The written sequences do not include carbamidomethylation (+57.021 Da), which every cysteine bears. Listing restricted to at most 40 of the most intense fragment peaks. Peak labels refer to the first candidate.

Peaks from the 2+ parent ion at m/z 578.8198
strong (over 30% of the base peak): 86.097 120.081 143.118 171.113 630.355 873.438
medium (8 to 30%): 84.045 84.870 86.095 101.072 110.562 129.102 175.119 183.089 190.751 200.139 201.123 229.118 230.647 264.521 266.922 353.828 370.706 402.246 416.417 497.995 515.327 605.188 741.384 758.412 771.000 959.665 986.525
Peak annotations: 175.119 is y1+ +R | 402.246 is y3+ +NI | 515.327 is y4+ +I | 630.355 is y5+ +D | 758.412 is y6+ +Q | 873.438 is y7+ +D | 986.525 is y8+ +L | 171.113 is b2+ +AV | 741.384 is y6-NH3+ | 370.706 is y6-H2O++ | 143.118 is a2+ | 201.123 is internal LD-CO | 229.118 is internal LD | 84.045 is Imm-Q-NH3 | 86.097 is Imm-L/I | 101.072 is Imm-Q
Candidate sequences:
1. AVLDQDINIR 99%
Modified residues: none
Calculated monoisotopic mass: 1155.6248 Da
Error: +0.2 ppm
Intensity explained: 69%
Source protein: Complement component 5 (c5, A0A671TKG8)
Location: 1320-1329

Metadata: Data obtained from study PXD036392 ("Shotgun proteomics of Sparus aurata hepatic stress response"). Organism(s): Sparus aurata. Sample conditions: material: liver; trial: net handling; time: 45 days. Digestion of the proteins employed trypsin. The mass spectrometer used for acquisition was Q Exactive.